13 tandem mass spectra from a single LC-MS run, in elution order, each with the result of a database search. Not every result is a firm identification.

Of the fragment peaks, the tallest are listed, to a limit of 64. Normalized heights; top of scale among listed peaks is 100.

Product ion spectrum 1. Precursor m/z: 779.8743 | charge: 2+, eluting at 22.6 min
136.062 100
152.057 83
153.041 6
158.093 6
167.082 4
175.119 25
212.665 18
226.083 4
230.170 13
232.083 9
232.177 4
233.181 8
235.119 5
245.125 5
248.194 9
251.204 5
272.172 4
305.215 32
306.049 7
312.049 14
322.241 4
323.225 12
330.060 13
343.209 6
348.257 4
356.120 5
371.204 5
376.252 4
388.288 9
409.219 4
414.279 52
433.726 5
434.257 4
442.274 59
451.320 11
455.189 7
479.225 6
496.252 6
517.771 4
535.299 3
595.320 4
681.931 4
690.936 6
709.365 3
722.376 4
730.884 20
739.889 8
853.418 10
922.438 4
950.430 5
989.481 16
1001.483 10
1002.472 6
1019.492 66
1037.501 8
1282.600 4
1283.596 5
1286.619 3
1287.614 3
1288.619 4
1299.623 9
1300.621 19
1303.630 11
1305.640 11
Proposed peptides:
1. [TMTpro]-HPS[Phospho]GSNVSFSR - 98%
Taxon: Mus musculus
Peak annotations: {"y1-NH3": 158.093, "y1": 175.119, "y2-NH3": 245.125, "intact tag": 305.215, "y3": 409.219, "a1": 414.279, "b6-H3PO4^2+": 433.726, "b1": 442.274, "y4-NH3": 479.225, "y4": 496.252, "y5": 595.320, "y6": 709.365, "prec-H3PO4^2+": 730.884, "y8": 853.418, "y9-H3PO4": 922.438, "y10-H3PO4": 1019.492}

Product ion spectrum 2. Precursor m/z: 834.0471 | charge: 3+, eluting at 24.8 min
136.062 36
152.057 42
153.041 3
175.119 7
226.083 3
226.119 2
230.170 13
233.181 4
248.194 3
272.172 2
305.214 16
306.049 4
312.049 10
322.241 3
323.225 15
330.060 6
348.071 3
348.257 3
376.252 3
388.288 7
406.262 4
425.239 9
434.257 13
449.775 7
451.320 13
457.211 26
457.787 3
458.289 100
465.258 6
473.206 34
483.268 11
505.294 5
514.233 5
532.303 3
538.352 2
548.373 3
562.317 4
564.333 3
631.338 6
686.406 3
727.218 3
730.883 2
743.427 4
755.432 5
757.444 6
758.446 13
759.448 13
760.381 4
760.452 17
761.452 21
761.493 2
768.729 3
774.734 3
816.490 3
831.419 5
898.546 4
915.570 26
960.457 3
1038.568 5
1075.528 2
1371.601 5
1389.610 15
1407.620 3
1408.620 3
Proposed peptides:
1. [TMTpro]-EAGS[Phospho]EAES[Phospho]SSADPGPGRK[TMTpro] - 45%
2. [TMTpro]-EAGS[Phospho]EAESSS[Phospho]ADPGPGRK[TMTpro] - 30%
3. [TMTpro]-EAGS[Phospho]EAESS[Phospho]SADPGPGRK[TMTpro] - 25%
The fragments leave the site open.
Taxon: Mus musculus
Peak annotations, assuming the first: {"intact tag": 305.214, "a1": 406.262, "b1": 434.257, "y6-NH3^2+": 449.775, "y1": 451.320, "y6^2+": 458.289, "int(PGPGR)": 465.258, "b2": 505.294, "b3": 562.317, "b4-H3PO4": 631.338, "b5-H3PO4": 760.381, "y4": 761.493, "b6-H3PO4": 831.419, "y6-NH3": 898.546, "y6": 915.570, "b7-H3PO4": 960.457}

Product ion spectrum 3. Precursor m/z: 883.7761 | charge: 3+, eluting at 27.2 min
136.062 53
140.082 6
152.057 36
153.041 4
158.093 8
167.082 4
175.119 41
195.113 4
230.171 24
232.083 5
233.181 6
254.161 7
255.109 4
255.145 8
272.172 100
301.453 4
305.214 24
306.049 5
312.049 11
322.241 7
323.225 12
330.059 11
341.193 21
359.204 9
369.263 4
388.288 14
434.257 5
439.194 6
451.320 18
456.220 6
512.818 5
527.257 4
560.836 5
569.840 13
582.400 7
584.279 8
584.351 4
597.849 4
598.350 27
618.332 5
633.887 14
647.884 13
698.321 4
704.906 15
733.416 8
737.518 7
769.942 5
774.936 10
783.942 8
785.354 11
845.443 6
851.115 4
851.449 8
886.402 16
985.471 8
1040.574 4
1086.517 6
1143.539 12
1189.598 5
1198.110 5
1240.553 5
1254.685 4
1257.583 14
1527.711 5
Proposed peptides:
1. [TMTpro]-K[TMTpro]GTENGVNGTVTSNGADS[Phospho]PR - 99%
Taxon: Mus musculus
Peak annotations: {"y1-NH3": 158.093, "y1": 175.119, "y2-H2O": 254.161, "y2-NH3": 255.145, "y2": 272.172, "intact tag": 305.214, "y3-H3PO4": 341.193, "b1^2+": 369.263, "y4-H3PO4": 456.220, "b4^2+": 512.818, "y5-H3PO4": 527.257, "b5-H2O^2+": 560.836, "b5^2+": 569.840, "y6-H3PO4": 584.279, "b6^2+": 598.350, "b7^2+": 647.884, "y7-H3PO4": 698.321, "b8^2+": 704.906, "b9^2+": 733.416, "b1": 737.518, "b10-H2O^2+": 774.936, "b10^2+": 783.942, "y8-H3PO4": 785.354, "prec-H3PO4^3+": 851.115, "prec-H3PO4^3+ iso1": 851.449, "y9-H3PO4": 886.402, "y10-H3PO4": 985.471, "y11-H3PO4": 1086.517, "y12-H3PO4": 1143.539, "y13-H3PO4": 1257.583, "y16-H3PO4": 1527.711}

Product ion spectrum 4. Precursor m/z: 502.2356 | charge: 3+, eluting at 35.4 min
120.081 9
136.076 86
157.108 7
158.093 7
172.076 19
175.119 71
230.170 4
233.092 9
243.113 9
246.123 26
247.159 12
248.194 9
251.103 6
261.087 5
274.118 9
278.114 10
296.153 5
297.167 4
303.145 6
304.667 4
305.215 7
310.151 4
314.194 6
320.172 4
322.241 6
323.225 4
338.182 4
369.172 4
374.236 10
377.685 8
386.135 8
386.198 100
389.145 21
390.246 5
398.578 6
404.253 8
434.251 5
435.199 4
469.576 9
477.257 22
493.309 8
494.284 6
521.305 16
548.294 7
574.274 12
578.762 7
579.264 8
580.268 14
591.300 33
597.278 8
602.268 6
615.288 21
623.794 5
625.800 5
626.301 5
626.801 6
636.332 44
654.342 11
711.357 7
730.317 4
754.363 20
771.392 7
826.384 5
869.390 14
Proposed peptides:
1. [TMTpro]-S[Phospho]FDYNYRR - 99%
Taxon: Mus musculus
Peak annotations: {"imm(F)": 120.081, "imm(Y)": 136.076, "y1-H2O": 157.108, "y1-NH3": 158.093, "y1": 175.119, "int(YN)": 278.114, "y4-NH3^2+": 296.153, "y4^2+": 304.667, "intact tag": 305.215, "y2-NH3": 314.194, "int(YR)": 320.172, "y5-NH3^2+": 377.685, "y5^2+": 386.198, "y6-NH3^2+": 435.199, "prec-H3PO4^3+": 469.576, "y3-NH3": 477.257, "y3": 494.284, "b2-H3PO4": 521.305, "y4-NH3": 591.300, "int(YNYR)": 597.278, "b3-H3PO4": 636.332, "y5-NH3": 754.363, "y5": 771.392, "y6-NH3": 869.390}

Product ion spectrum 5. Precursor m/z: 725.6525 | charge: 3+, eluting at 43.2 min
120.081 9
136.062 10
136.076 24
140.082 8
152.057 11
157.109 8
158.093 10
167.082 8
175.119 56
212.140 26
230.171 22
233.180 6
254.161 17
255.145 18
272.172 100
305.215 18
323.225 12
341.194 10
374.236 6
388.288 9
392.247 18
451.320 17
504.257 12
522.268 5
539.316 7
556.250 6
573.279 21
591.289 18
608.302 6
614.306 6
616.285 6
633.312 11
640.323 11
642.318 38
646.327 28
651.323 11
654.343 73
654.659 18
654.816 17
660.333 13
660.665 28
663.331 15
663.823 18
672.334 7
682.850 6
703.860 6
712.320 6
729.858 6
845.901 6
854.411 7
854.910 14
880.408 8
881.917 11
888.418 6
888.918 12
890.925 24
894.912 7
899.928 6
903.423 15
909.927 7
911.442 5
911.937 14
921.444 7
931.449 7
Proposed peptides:
1. [TMTpro]-SFDYNYRRS[Phospho]YS[Phospho]PR - 70%
2. [TMTpro]-SFDYNY[Phospho]RRSYS[Phospho]PR - 15%
3. [TMTpro]-SFDYNYRRSY[Phospho]S[Phospho]PR - 5%
The fragments leave the site open.
Taxon: Mus musculus
Peak annotations, assuming the first: {"imm(F)": 120.081, "imm(Y)": 136.076, "y1-H2O": 157.109, "y1-NH3": 158.093, "y1": 175.119, "y2-H2O": 254.161, "y2-NH3": 255.145, "y2": 272.172, "intact tag": 305.215, "y3-H3PO4": 341.194, "b1": 392.247, "y4-H3PO4": 504.257, "b2": 539.316, "b3": 654.343, "b8^2+": 703.860, "y10-H3PO4^2+": 712.320, "b5": 931.449}

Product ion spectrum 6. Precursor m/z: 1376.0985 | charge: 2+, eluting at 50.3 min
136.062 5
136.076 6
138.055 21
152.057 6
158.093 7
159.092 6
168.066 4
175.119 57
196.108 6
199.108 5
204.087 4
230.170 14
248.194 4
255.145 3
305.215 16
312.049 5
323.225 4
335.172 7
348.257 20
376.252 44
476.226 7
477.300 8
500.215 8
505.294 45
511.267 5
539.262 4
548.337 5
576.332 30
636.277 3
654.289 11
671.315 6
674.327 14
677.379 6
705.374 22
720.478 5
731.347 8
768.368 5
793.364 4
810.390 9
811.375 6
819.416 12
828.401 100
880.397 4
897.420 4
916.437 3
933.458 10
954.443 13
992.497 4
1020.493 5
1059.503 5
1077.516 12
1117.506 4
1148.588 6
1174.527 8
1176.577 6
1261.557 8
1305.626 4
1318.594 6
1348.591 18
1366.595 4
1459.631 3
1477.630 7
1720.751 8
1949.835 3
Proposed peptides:
1. [TMTpro]-AEAENNSGVESSGYGS[Phospho]PGPTWDR - 99%
Peak annotations: {"imm(Y)": 136.076, "y1-NH3": 158.093, "imm(W)": 159.092, "y1": 175.119, "int(PT)": 199.108, "intact tag": 305.215, "a1": 348.257, "b1": 376.252, "y3": 476.226, "a2": 477.300, "int(PTWD)": 500.215, "b2": 505.294, "int(PGPTW)": 539.262, "a3": 548.337, "b3": 576.332, "int(PGPTWD)": 654.289, "y5": 674.327, "a4": 677.379, "b4": 705.374, "y6": 731.347, "y7-H2O": 810.390, "y7-NH3": 811.375, "b5": 819.416, "y7": 828.401, "y8-H3PO4": 897.420, "b6-NH3": 916.437, "b6": 933.458, "y9-H3PO4": 954.443, "a7": 992.497, "b7": 1020.493, "b8-H2O": 1059.503, "b8": 1077.516, "y10-H3PO4": 1117.506, "a9": 1148.588, "y11-H3PO4": 1174.527, "b9": 1176.577, "y12-H3PO4": 1261.557, "b10": 1305.626, "y13-H3PO4": 1348.591, "y14-H3PO4": 1477.630, "y17-H3PO4": 1720.751}

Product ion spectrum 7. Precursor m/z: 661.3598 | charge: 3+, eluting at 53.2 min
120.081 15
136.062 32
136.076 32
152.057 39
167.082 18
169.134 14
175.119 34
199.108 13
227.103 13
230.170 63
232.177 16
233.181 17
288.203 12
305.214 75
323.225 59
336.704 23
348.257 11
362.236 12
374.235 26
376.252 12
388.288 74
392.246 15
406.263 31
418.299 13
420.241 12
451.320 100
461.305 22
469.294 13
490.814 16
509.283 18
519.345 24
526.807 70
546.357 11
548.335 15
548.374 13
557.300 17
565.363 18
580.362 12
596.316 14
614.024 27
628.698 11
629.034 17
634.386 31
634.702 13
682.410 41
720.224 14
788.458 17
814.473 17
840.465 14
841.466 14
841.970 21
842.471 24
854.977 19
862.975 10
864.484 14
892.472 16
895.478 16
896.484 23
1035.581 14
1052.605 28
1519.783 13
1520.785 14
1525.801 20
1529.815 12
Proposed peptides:
1. [TMTpro]-TIYVRDPTS[Phospho]NK[TMTpro] - 95%
2. [TMTpro]-TIYVRDPT[Phospho]SNK[TMTpro] - 5%
The fragments leave the site open.
Taxon: Mus musculus
Peak annotations, assuming the first: {"imm(Y)": 136.076, "intact tag": 305.214, "b1": 406.263, "y1": 451.320, "b5^2+": 469.294, "b2": 519.345, "b6^2+": 526.807, "y2-NH3": 548.335, "y2": 565.363, "prec-H3PO4^3+": 628.698, "prec-H3PO4^3+ iso1": 629.034, "y3-H3PO4": 634.386, "b3": 682.410, "b6-NH3": 1035.581, "b6": 1052.605}

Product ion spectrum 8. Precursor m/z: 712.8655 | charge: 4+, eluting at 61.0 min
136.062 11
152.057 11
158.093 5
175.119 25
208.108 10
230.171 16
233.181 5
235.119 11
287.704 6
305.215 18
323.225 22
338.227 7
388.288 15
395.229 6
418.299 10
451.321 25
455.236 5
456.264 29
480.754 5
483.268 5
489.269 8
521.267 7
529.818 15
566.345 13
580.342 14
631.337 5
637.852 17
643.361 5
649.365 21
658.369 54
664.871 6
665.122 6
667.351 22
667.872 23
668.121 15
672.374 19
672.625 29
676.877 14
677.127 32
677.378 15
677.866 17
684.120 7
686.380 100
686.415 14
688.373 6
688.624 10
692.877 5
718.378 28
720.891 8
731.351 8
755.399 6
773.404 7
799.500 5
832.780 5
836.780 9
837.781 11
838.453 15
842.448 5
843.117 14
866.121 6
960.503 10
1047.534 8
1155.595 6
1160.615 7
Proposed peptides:
1. [TMTpro]-LRELAGNTSS[Phospho]PPLSPGRPSPM[Oxidation]QR - 85%
2. [TMTpro]-LRELAGNTS[Phospho]SPPLSPGRPSPM[Oxidation]QR - 5%
The fragments leave the site open.
Taxon: Mus musculus
Peak annotations, assuming the first: {"y1-NH3": 158.093, "y1": 175.119, "b2^2+": 287.704, "intact tag": 305.215, "int(PPLS)": 395.229, "b1": 418.299, "y4-CH4SO": 483.268, "y9-CH4SO^2+": 489.269, "y9^2+": 521.267, "b7^2+": 529.818, "b8^2+": 580.342, "b10-H3PO4^2+": 658.369, "y6-CH4SO": 667.351, "y13-CH4SO^2+": 686.380, "b3-NH3": 686.415, "prec-H3PO4^4+": 688.373, "prec-H3PO4^4+ iso1": 688.624, "y13^2+": 718.378, "y6": 731.351, "b4-NH3": 799.500}

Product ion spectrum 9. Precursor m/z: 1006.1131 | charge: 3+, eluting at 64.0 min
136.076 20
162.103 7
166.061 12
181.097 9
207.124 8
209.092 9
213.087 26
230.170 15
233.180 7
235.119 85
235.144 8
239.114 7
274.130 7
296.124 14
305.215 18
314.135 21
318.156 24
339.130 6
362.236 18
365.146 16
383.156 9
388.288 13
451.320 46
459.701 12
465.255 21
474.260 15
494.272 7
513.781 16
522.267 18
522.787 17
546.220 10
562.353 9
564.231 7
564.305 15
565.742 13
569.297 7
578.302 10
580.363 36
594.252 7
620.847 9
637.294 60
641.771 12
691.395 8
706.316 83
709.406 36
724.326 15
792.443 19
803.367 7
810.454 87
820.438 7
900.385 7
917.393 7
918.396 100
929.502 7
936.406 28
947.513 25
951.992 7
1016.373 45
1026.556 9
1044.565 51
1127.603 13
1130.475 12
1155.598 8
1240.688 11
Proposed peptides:
1. [TMTpro]-GC[Carbamidomethyl]DS[Phospho]PDPDTSYVLT[Phospho]PHTEEK[TMTpro] - 99%
Taxon: Mus musculus
Peak annotations: {"imm(Y)": 136.076, "int(PH-CO)": 207.124, "int(PD)": 213.087, "int(PH)": 235.119, "int(HT)": 239.114, "int(PDT-H2O)": 296.124, "intact tag": 305.215, "int(PDT)": 314.135, "b1": 362.236, "y1": 451.320, "y5-H2O^2+": 465.255, "y5^2+": 474.260, "a2": 494.272, "y6-H2O^2+": 513.781, "b2": 522.267, "y6^2+": 522.787, "y2-H2O": 562.353, "int(PDTSY)": 564.231, "y7-H3PO4^2+": 564.305, "y2": 580.363, "int(PHTEE)": 594.252, "y8-H3PO4^2+": 620.847, "b3": 637.294, "y3-H2O": 691.395, "b4-H3PO4": 706.316, "y3": 709.406, "y4-H2O": 792.443, "b5-H3PO4": 803.367, "y4": 810.454, "b6-H3PO4": 918.396, "y5-H2O": 929.502, "y5": 947.513, "y14-H3PO4^2+": 951.992, "b6": 1016.373, "y6-H2O": 1026.556, "y6": 1044.565, "y7-H3PO4": 1127.603, "b8-H3PO4": 1130.475, "y8-H3PO4": 1240.688}

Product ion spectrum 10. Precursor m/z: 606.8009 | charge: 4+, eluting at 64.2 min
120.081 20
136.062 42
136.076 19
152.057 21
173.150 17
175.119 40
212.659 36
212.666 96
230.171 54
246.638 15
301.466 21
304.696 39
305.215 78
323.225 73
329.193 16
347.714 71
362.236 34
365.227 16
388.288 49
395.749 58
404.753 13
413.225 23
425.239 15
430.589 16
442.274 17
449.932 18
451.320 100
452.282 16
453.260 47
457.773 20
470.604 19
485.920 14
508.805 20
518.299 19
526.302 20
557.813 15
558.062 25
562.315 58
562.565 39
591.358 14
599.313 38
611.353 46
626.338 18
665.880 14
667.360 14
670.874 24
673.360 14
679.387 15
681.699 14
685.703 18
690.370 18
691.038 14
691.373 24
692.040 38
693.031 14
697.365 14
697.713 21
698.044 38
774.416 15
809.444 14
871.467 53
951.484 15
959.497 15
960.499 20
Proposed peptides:
1. [TMTpro]-FRLS[Phospho]STGPRS[Phospho]PYC[Carbamidomethyl]K[TMTpro] - 65%
2. [TMTpro]-FRLSS[Phospho]TGPRS[Phospho]PYC[Carbamidomethyl]K[TMTpro] - 20%
3. [TMTpro]-FRLSST[Phospho]GPRS[Phospho]PYC[Carbamidomethyl]K[TMTpro] - 10%
The fragments leave the site open.
Taxon: Mus musculus
Peak annotations, assuming the first: {"imm(F)": 120.081, "imm(Y)": 136.076, "b2^2+": 304.696, "intact tag": 305.215, "b4-H3PO4^2+": 395.749, "y1": 451.320, "b1": 452.282, "b7-H3PO4^2+": 518.299, "b2-NH3": 591.358, "y2": 611.353, "y3": 774.416, "y4": 871.467}

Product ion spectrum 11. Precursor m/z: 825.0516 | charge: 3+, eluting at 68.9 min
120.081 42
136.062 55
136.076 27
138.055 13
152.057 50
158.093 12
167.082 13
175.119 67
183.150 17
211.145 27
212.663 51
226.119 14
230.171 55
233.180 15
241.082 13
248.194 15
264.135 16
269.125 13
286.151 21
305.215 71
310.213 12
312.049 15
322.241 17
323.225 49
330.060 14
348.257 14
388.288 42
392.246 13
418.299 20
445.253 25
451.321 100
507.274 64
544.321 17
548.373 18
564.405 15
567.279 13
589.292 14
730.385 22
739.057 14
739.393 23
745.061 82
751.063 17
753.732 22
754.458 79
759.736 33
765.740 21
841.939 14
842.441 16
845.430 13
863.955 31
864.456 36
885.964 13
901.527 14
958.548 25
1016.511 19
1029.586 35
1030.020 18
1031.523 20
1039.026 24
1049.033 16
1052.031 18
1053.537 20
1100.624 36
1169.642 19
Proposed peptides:
1. [TMTpro]-SDS[Phospho]STSRTS[Phospho]AAGFPLVAAQR - 35%
2. [TMTpro]-SDSS[Phospho]TSRTS[Phospho]AAGFPLVAAQR - 15%
3. [TMTpro]-SDS[Phospho]S[Phospho]TSRTSAAGFPLVAAQR - 10%
4. [TMTpro]-SDS[Phospho]STS[Phospho]RTSAAGFPLVAAQR - 10%
The fragments leave the site open.
Peak annotations, assuming the first: {"imm(F)": 120.081, "y1-NH3": 158.093, "y1": 175.119, "y2-NH3": 286.151, "intact tag": 305.215, "int(PLV)": 310.213, "b1": 392.246, "y4": 445.253, "b2": 507.274, "y5": 544.321, "y7": 754.458, "y8": 901.527, "y9": 958.548, "y10": 1029.586, "y11": 1100.624, "y12-H3PO4": 1169.642}

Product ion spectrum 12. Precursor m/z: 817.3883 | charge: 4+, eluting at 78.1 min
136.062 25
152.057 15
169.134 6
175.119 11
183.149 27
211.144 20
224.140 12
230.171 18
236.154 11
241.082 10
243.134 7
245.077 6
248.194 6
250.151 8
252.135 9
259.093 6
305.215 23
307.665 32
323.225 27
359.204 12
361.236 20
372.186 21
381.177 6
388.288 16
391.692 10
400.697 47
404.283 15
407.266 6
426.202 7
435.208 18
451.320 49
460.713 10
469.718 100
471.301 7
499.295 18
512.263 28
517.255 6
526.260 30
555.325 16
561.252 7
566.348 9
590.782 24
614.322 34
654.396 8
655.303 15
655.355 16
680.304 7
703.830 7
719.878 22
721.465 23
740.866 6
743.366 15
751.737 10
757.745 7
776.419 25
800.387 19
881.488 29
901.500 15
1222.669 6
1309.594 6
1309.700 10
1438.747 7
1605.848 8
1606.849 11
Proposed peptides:
1. [TMTpro]-GHDEGS[Phospho]S[Phospho]LEEPLIESSEVADNRK[TMTpro] - 99%
Taxon: Mus musculus
Peak annotations: {"int(PL-CO)": 183.149, "int(PL)": 211.144, "int(EE-H2O)": 241.082, "int(LE)": 243.134, "int(DE)": 245.077, "b2^2+": 250.151, "int(EE)": 259.093, "intact tag": 305.215, "b3^2+": 307.665, "y3^2+": 361.236, "b4^2+": 372.186, "b5-H2O^2+": 391.692, "b5^2+": 400.697, "b6-H3PO4^2+": 435.208, "y1": 451.320, "a2": 471.301, "b2": 499.295, "b3": 614.322, "y9^2+": 655.355, "y10^2+": 719.878, "y3": 721.465, "b4": 743.366, "y11^2+": 776.419, "b5": 800.387, "y13^2+": 881.488, "y8": 1222.669, "y9": 1309.700, "y10": 1438.747}

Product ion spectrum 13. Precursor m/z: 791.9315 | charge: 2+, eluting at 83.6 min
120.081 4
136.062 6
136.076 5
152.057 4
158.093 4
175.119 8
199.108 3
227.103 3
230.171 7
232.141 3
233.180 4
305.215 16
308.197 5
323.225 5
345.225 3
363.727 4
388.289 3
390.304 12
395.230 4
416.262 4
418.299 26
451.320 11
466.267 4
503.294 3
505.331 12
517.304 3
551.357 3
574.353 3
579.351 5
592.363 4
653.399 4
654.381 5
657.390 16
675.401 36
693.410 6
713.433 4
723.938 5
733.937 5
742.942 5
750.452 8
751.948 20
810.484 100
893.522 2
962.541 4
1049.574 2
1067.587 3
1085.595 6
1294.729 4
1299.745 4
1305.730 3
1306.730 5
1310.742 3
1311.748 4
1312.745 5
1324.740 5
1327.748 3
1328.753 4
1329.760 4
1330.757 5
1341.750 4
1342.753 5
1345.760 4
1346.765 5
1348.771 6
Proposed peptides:
1. [TMTpro]-LSST[Phospho]PPLSALGR - 99%
Taxon: Mus musculus
Peak annotations: {"y1-NH3": 158.093, "y1": 175.119, "y2": 232.141, "intact tag": 305.215, "int(PPL)": 308.197, "y3": 345.225, "a1": 390.304, "int(PPLS)": 395.230, "y4": 416.262, "b1": 418.299, "int(PPLSA)": 466.267, "y5": 503.294, "b2": 505.331, "b3-H2O": 574.353, "int(PPLSAL)": 579.351, "b3": 592.363, "b4-H3PO4": 675.401, "y7": 713.433, "prec-H3PO4^2+": 742.942, "y8": 810.484, "y9-H3PO4": 893.522, "y11-H3PO4": 1067.587}

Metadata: The specimen is from Mus musculus. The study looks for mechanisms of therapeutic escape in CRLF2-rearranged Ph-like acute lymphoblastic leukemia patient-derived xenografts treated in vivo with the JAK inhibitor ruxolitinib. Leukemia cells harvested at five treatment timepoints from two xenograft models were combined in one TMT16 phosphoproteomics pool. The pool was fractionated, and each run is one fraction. Sample details: run type: fraction series; material: leukemia cells from xenograft; health: CRLF2-rearranged Ph-like B-cell acute lymphoblastic leukemia; treatment: ruxolitinib in vivo; extract: TiO2 phosphopeptide enrichment; mixed channels: ruxolitinib 0, 3, 7, 28, 56 days in two xenograft models; fraction: 8. Digested with trypsin. Acquisition: HCD on Q Exactive HF.